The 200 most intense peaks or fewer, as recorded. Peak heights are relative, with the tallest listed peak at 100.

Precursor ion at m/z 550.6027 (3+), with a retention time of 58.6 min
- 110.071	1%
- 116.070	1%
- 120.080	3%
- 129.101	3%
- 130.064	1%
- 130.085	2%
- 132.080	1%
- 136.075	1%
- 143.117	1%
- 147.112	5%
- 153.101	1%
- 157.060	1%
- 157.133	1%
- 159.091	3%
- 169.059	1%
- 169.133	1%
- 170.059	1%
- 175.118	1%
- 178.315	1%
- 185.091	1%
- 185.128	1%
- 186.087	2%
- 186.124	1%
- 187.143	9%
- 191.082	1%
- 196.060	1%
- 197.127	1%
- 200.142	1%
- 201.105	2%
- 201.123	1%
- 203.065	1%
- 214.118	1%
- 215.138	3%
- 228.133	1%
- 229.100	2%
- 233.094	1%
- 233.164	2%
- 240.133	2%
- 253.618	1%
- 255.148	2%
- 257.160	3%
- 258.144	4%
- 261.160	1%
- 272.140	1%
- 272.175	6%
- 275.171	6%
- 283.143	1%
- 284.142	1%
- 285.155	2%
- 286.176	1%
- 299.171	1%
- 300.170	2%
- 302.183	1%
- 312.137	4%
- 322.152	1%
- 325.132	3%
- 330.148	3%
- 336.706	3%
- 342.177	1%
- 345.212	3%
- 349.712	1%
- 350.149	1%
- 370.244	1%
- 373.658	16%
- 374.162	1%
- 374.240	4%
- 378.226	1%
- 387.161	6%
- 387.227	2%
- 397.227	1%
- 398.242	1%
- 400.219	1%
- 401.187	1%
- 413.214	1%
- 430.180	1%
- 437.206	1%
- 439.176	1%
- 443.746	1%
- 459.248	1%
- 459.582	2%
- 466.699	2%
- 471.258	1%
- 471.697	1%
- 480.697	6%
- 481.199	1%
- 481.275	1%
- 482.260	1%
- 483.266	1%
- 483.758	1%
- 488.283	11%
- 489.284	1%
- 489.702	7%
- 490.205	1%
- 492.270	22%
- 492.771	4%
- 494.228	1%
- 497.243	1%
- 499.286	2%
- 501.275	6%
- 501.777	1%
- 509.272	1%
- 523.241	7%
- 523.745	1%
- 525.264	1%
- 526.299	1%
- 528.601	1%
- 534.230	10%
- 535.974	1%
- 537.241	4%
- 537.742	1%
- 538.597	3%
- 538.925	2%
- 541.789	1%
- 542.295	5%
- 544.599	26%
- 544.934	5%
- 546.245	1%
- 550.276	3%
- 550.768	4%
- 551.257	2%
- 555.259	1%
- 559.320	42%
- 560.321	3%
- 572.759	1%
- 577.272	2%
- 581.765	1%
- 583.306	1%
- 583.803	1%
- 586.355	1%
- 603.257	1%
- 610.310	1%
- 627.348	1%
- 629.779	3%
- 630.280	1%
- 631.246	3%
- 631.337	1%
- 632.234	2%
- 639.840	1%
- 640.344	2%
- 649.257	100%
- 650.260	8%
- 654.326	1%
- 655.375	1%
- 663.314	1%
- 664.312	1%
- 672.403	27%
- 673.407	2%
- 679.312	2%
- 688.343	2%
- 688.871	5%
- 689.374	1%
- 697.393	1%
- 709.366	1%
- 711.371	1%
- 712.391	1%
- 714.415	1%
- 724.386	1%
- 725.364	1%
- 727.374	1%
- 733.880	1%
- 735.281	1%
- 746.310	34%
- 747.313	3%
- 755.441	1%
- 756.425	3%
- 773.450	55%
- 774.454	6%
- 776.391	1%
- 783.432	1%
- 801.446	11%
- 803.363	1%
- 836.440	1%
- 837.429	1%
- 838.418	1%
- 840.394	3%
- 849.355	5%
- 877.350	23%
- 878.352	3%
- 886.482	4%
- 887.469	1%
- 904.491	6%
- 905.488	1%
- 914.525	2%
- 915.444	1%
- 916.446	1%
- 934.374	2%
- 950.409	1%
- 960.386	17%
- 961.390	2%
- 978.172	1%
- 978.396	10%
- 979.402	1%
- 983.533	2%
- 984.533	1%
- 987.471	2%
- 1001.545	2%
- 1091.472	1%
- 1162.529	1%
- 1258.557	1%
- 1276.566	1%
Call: RDDFDPMTIANVQK
Assignment confidence: 99%
PTMs: none | Elemental formula: C70H112N20O24S | Share of listed intensity explained: 82% | Backbone bonds with an ion: 11 of 13 | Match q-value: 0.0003 | Measured neutral mass: 1648.786 Da
Assignments: 120.080 is imm(F) | 129.101 is y1-18 | 130.085 is y1-17 | 147.112 is y1 | 157.133 is int(IA-28) | 185.128 is int(IA) | 186.087 is int(AN) | 186.124 is int(NV-28) | 187.143 is int(TI-28) | 197.127 is int(TI-18) | 201.105 is int(PM-28) | 214.118 is int(NV) | 215.138 is int(TI) | 228.133 is int(VQ) | 229.100 is int(PM) | 233.094 is int(MT) | 257.160 is y2-18 | 258.144 is y2-17 | 275.171 is y2 | 285.155 is int(ANV) | 286.176 is int(TIA) | 299.171 is int(IAN) | 312.137 is int(PMT-18) | 325.132 is b5(2+) | 330.148 is int(PMT) | 336.706 is y6(2+) | 342.177 is int(NVQ) | 373.658 is b6(2+) | 374.162 is b6(2+) isotope | 374.240 is y3 | 378.226 is y7-18(2+) | 387.161 is b3 | 387.227 is y7(2+) | 398.242 is int(IANV) | 400.219 is int(TIAN) | 413.214 is int(ANVQ) | 439.176 is b7(2+) | 443.746 is y8-18(2+) | 471.258 is y4-17 | 480.697 is b8-18(2+) | 481.199 is b8-18(2+) isotope | 488.283 is y4 | 489.284 is y4 isotope | 489.702 is b8(2+) | 490.205 is b8(2+) isotope | 492.270 is y9-18(2+) | 492.771 is y9-18(2+) isotope | 501.275 is y9(2+) | 501.777 is y9(2+) isotope | 534.230 is b4 | 537.241 is b9-18(2+) | 537.742 is b9-18(2+) isotope | 542.295 is y5-17 | 544.599 is p-18(3+) | 544.934 is p-18(3+) isotope | 546.245 is b9(2+) | 559.320 is y5 | 560.321 is y5 isotope | 572.759 is b10-18(2+) | 581.765 is b10(2+) | 629.779 is b11-18(2+) | 630.280 is b11-18(2+) isotope | 631.246 is b5-18 | 632.234 is b5-17 | 649.257 is b5 | 650.260 is b5 isotope | 655.375 is y6-17 | 672.403 is y6 | 673.407 is y6 isotope | 679.312 is b12-18(2+) | 746.310 is b6 | 747.313 is b6 isotope | 755.441 is y7-18 | 756.425 is y7-17 | 773.450 is y7 | 774.454 is y7 isotope | 849.355 is a7 | 877.350 is b7 | 878.352 is b7 isotope | 886.482 is y8-18 | 887.469 is y8-17 | 904.491 is y8 | 905.488 is y8 isotope | 950.409 is a8 | 960.386 is b8-18 | 961.390 is b8-18 isotope | 978.396 is b8 | 979.402 is b8 isotope | 983.533 is y9-18 | 984.533 is y9-18 isotope | 1001.545 is y9 | 1091.472 is b9 | 1258.557 is b11-18 | 1276.566 is b11

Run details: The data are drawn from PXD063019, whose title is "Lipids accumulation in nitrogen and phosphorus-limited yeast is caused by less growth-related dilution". Species in the dataset: Yarrowia lipolytica and Rhodotorula toruloides. The enzyme used for digestion was trypsin. The fragments were produced by HCD.